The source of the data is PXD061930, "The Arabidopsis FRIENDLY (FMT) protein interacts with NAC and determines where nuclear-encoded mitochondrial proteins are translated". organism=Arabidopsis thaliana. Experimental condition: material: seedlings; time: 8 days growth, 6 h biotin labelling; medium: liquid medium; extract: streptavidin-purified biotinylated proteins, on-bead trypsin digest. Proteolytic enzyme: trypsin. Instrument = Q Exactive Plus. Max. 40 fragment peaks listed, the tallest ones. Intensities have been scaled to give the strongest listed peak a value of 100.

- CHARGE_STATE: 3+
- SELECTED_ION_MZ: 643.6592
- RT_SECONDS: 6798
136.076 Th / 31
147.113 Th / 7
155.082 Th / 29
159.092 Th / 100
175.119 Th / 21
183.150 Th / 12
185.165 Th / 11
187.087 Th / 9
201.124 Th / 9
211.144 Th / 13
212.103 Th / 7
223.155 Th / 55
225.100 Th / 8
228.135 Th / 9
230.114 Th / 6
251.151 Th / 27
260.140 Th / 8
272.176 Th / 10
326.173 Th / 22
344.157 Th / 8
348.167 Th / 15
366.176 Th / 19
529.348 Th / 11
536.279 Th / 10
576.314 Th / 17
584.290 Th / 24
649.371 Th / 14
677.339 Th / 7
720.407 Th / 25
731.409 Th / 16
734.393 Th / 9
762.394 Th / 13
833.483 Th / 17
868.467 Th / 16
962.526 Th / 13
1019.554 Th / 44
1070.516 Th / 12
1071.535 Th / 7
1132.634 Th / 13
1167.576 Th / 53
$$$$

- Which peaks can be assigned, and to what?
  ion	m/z
W immonium	159.092
y(1)	175.119
int. PL-CO	183.150
int. PL	211.144
a(2)	223.155
int. HS	225.100
b(2)	251.151
int. IDP	326.173
b(3)-H2O	348.167
b(3)	366.176
y(4)	529.348
b(5)	576.314
y(10)++	584.290
y(11)++	677.339
y(6)	731.409
b(6)	762.394
y(7)	868.467
y(9)	1070.516
y(10)	1167.576

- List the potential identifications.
  HIDPLWPSDHSDQLLR
Certainty: very high

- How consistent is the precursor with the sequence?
  That is an error of +0.9 ppm, since the calculated m/z is 643.6586.